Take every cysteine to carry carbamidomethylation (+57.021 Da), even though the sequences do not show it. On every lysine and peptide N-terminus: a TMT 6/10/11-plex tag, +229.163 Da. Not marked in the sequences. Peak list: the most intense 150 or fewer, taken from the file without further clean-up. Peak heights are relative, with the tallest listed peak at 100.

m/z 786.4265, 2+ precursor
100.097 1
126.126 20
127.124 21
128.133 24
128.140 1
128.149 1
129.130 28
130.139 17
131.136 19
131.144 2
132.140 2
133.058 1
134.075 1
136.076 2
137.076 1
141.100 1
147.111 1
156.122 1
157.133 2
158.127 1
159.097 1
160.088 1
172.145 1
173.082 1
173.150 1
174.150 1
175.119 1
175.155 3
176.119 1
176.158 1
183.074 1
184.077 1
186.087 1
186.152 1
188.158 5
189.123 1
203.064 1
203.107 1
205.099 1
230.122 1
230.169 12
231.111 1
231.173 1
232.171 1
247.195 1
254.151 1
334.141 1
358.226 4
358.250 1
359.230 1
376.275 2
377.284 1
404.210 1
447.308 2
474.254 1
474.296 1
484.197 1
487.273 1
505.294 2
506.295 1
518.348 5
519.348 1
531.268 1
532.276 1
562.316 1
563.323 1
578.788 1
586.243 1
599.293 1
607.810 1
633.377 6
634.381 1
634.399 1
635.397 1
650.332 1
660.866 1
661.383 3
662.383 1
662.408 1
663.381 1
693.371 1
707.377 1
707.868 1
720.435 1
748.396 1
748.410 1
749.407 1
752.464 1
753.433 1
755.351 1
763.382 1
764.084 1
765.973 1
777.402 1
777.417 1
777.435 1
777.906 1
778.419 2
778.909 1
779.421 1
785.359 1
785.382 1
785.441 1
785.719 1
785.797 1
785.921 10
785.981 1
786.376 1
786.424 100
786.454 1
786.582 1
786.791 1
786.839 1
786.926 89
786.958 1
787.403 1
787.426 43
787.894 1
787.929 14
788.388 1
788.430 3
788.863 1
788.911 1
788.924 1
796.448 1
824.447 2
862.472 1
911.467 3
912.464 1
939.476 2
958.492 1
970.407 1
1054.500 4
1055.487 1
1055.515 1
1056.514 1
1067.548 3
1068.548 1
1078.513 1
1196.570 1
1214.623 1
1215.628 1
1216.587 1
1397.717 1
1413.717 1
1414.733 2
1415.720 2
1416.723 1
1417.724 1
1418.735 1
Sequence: QFGVYDDAAK (confidence 0.99)
Mods: only the fixed ones
Calculated mass: 1570.8397 Da
Precursor error: -0.8 ppm
Share of listed intensity explained: 57%
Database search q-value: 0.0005
Source protein: EF-hand domain-containing protein (HaLaN_01068, A0A699Y8D6)
Location: 48-57
Residues the ladder does not order: none
Assigned peaks: 126.13 -> reporter ion; 127.12 -> reporter ion; 128.13 -> reporter ion; 128.14 -> reporter ion; 129.13 -> reporter ion; 130.14 -> reporter ion; 131.14 -> reporter ion; 131.14 -> reporter ion; 132.14 -> reporter ion isotope; 136.08 -> immonium Y; 230.17 -> tag ion; 231.17 -> tag ion isotope; 358.23 -> b1; 359.23 -> b1 isotope; 376.28 -> y1; 447.31 -> y2; 505.29 -> b2; 506.30 -> b2 isotope; 518.35 -> y3; 519.35 -> y3 isotope; 562.32 -> b3; 563.32 -> b3 isotope; 599.29 -> y9-NH3++; 607.81 -> y9++; 633.38 -> y4; 634.38 -> y4 isotope; 661.38 -> b4; 662.38 -> b4 isotope; 748.41 -> y5; 777.42 -> p-H2O++; 777.91 -> p-NH3++; 786.42 -> p++; 796.45 -> a5; 824.45 -> b5; 911.47 -> y6; 912.46 -> y6 isotope; 939.48 -> b6; 1054.50 -> b7; 1067.55 -> y8; 1068.55 -> y8 isotope; 1196.57 -> b9; 1214.62 -> y9; 1215.63 -> y9 isotope

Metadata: Recorded for this sample: organism: Haematococcus pluvialis; material: extracellular vesicles from culture medium; treatment: high light (350 µmol/m2/s) and sodium acetate (45 mM) stress; extract: exosome protein extraction kit, tryptic peptides; method: TMT labelling, HPLC fractionation, LC-MS/MS. The proteins had been digested by trypsin.